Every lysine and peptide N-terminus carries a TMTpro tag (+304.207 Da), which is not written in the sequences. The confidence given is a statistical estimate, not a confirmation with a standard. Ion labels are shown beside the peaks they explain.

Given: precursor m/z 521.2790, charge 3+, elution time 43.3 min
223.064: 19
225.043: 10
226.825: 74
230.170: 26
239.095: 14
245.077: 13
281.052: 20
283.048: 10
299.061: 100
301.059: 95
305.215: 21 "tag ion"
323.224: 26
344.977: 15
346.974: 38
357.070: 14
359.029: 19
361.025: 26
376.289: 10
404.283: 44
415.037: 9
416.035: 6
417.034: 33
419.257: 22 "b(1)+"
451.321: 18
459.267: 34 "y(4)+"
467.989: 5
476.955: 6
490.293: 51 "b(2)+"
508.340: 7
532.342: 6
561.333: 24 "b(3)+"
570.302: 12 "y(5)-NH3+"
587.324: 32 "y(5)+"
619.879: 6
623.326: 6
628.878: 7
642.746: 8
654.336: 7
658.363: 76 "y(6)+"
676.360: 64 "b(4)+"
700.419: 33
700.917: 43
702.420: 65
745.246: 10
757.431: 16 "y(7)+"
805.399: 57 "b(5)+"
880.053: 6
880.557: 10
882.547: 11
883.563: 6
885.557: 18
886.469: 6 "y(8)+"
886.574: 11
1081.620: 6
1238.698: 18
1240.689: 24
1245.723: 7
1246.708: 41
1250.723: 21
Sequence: NAADEVAQGNLR
Confidence in the match: confident, 99%
Not ruled out: n/a
Molecular formula: C58[13C]7H109N19[15N]2O23
Monoisotopic mass: 1560.8181 Da
Mass error: -1.9 ppm
Matched intensity: 29%
Backbone bonds with an ion: 8 of 11
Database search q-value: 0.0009

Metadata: The protease here was trypsin. The peptides were measured on Orbitrap Fusion Lumos.